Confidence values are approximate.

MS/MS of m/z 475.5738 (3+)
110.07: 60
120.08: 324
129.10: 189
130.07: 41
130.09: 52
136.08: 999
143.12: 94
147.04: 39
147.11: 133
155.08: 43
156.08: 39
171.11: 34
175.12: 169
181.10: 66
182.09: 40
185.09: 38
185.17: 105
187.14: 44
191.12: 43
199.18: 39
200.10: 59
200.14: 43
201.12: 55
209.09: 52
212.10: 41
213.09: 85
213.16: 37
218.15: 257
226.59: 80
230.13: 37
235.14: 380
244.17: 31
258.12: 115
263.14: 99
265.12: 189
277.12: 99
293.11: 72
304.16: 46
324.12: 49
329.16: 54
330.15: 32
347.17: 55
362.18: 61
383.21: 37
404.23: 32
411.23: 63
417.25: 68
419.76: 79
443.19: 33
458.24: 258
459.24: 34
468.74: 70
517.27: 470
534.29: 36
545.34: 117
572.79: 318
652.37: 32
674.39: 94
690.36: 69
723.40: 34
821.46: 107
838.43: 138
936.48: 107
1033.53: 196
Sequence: VYEPDFEKLER
How sure: 0.99
Modified residues: none | Formula: C65H97N15O21 | Bonds covered: 9 of 10 | Specificity: one end was not made by the enzyme | Order not shown by the fragments: V1-Y2
Matched peaks: 120.08 F immonium; 136.08 Y immonium; 175.12 y1; 185.09 internal PD-CO; 213.09 internal PD; 235.14 a2; 263.14 b2; 265.12 internal YE-CO; 277.12 internal FE; 293.11 internal YE; 304.16 y2; 411.23 y6++; 417.25 y3; 468.74 y7++; 517.27 y8++; 545.34 y4; 572.79 y9-H2O++; 674.39 y5; 821.46 y6; 936.48 y7; 1033.53 y8

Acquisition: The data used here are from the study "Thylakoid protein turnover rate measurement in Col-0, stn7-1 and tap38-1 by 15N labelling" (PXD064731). Biological source: Arabidopsis thaliana. The sample: strain: Col-0; genotype: wild type; treatment: 15N metabolic labelling. Proteins were proteolysed with trypsin. The measurements used Orbitrap Exploris 240 as the mass spectrometer and HCD for fragmentation.